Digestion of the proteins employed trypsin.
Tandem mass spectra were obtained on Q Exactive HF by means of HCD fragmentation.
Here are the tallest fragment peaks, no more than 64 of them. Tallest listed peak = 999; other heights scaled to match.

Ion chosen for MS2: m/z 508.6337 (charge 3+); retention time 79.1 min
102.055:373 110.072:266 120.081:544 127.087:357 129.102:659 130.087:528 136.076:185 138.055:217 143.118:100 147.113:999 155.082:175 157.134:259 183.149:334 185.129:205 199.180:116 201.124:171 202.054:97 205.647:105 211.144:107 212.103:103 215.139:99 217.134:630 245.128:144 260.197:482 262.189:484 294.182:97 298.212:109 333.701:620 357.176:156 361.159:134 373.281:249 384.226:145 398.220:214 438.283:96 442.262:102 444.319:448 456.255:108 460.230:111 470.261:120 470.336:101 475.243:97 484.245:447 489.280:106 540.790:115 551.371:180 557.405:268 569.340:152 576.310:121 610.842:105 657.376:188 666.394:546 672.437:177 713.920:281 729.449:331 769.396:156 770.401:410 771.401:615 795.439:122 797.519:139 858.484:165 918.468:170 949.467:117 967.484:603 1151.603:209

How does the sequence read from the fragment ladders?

A precursor at m/z 508.6337 with charge 3+ means a neutral mass of 1522.879 Da.

Reading the y ions from the C-terminus, with water plus a proton (19.018) as the start:
y1 147.113: +128.095 = K
y2 260.197: +113.084 = L/I
y3 373.281: +113.084 = L/I
y4 444.319: +71.038 = A
y5 557.405: +113.086 = L/I
y6 672.437: +115.032 = D
y7 729.449: +57.012 = G
y8 858.484: +129.035 = E
Taking the last y ion from MH+ leaves 665.40 = an unread stretch

b series from the N-terminal end, starting value H+ (1.007):
b2 211.144: +210.137 = a gap (could be L/I + P, in either order)
b4 438.283: +227.139 = a gap (could be A + R, or L/I + N, or Q + V, in either order)
b5 551.371: +113.088 = L/I
b6 666.394: +115.023 = D
b7 795.439: +129.045 = E
b9 967.484: +172.045 = a gap (could be D + G, in either order)
b11 1151.603: +184.119 = a gap (could be A + L/I, in either order)
Whole peptide (MH+, less water) minus the last b ion: 354.27 = an unread stretch

Result: <gap 210.137><gap 227.139>LDEGDLALLK, incomplete where a mass is shown. Mass does not tell L from I, so L stands for either.

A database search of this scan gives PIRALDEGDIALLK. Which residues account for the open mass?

Gap 210.137 -> PI (210.137)
Gap 227.139 -> RA (227.138)
Its calculated mass is 1522.872 Da, and the precursor gives 1522.879.

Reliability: 99%
Explained peaks:
102.055,immonium E
129.102,y1-H2O
130.087,y1-NH3
147.113,y1
157.134,internal AL-CO
183.149,a2
185.129,internal AL
211.144,b2
260.197,y2
298.212,internal IAL
333.701,b6++
357.176,internal GDIA
373.281,y3
398.220,b7++
438.283,b4
444.319,y4
456.255,internal RALD
475.243,b9-H2O++
484.245,b9++
540.790,b10++
551.371,b5
557.405,y5
576.310,b11++
657.376,y12++
666.394,b6
672.437,y6
713.920,y13++
729.449,y7
795.439,b7
858.484,y8
949.467,b9-H2O
967.484,b9
1151.603,b11